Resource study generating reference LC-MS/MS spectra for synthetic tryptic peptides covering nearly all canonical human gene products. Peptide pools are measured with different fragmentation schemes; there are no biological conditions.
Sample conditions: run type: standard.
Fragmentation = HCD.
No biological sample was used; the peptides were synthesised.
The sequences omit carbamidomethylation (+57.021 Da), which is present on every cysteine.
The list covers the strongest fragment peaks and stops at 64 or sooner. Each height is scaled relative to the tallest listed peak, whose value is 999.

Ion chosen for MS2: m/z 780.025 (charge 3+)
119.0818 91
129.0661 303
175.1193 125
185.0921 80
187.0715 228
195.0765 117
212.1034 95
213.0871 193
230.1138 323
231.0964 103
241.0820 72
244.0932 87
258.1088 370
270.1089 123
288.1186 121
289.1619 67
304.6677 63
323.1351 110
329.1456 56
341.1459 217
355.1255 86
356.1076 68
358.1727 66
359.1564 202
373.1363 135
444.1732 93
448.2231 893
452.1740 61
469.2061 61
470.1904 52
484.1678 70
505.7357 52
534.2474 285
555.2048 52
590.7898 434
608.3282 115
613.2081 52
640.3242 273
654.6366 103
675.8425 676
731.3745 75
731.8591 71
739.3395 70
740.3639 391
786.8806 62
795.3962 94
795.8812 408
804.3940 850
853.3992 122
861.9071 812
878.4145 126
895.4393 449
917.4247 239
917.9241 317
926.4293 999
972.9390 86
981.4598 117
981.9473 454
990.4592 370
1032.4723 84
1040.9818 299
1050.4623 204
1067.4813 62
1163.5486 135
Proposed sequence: AGETQEDQEAVLGDGTEYRNR [0.99]
Modifications: none | Chemical formula: C94H148N30O40 | Order taken from the database: A1-G2, G15-E17, Y18-R19
Annotation: {"129.0661": "b2", "175.1193": "y1", "187.0715": "int GE", "213.0871": "int ET-H2O", "230.1138": "a3", "231.0964": "int ET", "244.0932": "int DQ", "258.1088": "b3", "270.1089": "int GET-H2O", "288.1186": "int GET", "289.1619": "y2", "304.6677": "y4^2", "329.1456": "int QEA", "341.1459": "b4-H2O", "355.1255": "int QED-H2O", "359.1564": "b4", "373.1363": "int QED", "444.1732": "int DQEA", "448.2231": "y7^2", "469.2061": "b5-H2O", "470.1904": "b5-NH3", "505.7357": "y8^2", "534.2474": "y9^2", "590.7898": "y10^2", "608.3282": "y4", "640.3242": "y11^2", "675.8425": "y12^2", "740.3639": "y13^2", "795.8812": "y14-NH3^2", "804.3940": "y14^2", "853.3992": "y15-NH3^2", "861.9071": "y15^2", "878.4145": "y7-NH3", "895.4393": "y7", "917.4247": "y16-H2O^2", "917.9241": "y16-H2O^2 13C", "926.4293": "y16^2", "981.4598": "y17-H2O^2", "981.9473": "y17-NH3^2", "990.4592": "y17^2", "1032.4723": "y18-NH3^2", "1040.9818": "y18^2", "1050.4623": "y9-NH3", "1067.4813": "y9", "1163.5486": "y10-NH3"}